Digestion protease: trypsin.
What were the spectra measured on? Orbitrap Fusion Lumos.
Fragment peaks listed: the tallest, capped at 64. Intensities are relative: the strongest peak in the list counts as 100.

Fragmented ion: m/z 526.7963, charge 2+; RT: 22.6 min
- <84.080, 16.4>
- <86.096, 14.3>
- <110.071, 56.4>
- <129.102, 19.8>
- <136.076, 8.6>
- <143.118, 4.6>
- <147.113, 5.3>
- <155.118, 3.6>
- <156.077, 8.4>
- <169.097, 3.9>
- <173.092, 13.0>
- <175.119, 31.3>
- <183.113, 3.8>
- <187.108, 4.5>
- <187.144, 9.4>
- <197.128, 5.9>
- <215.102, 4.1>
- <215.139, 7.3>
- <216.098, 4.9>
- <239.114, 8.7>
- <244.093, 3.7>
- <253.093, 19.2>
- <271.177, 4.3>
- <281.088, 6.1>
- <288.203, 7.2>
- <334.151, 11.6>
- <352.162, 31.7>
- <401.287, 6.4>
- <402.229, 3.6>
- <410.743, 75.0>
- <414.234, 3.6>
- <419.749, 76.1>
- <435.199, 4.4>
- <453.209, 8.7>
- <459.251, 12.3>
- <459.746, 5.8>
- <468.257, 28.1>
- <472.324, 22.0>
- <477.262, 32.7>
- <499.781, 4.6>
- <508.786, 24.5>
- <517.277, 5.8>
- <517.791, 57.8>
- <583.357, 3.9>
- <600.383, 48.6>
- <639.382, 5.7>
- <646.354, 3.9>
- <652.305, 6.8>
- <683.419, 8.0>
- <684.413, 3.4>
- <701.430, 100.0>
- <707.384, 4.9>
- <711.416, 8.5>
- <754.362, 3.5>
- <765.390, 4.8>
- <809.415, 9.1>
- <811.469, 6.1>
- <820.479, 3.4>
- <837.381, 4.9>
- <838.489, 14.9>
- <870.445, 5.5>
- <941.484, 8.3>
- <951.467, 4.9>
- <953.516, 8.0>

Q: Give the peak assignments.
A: [(175.119, "y1 +R"), (288.203, "y2 +L"), (401.287, "y3 +L"), (472.324, "y4 +A"), (600.383, "y5 +Q"), (701.430, "y6 +T"), (838.489, "y7 +H"), (419.749, "y7(2+)"), (953.516, "y8 +D"), (477.262, "y8(2+)"), (215.102, "b2 +VD"), (352.162, "b3 +H"), (453.209, "b4 +T"), (652.305, "b6 +QA"), (765.390, "b7 +L"), (271.177, "y2-NH3"), (583.357, "y5-NH3"), (683.419, "y6-H2O"), (820.479, "y7-H2O"), (410.743, "y7-H2O(2+)"), (468.257, "y8-H2O(2+)"), (334.151, "b3-H2O"), (435.199, "b4-H2O"), (187.108, "a2"), (517.791, "prec-H2O(2+)"), (239.114, "HT internal"), (253.093, "DH internal"), (414.234, "TQAL internal"), (86.096, "immonium L/I"), (110.071, "immonium H")]

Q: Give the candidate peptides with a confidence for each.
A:
1. VDHTQALLR (99%)

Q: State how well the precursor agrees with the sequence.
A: The expected m/z is 526.7960, making the error +0.6 ppm.

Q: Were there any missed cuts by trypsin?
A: There are none.

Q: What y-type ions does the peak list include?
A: y1, y2, y3, y4, y5, y6, y7 and y8.

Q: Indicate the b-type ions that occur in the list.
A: b2, b3, b4, b6 and b7.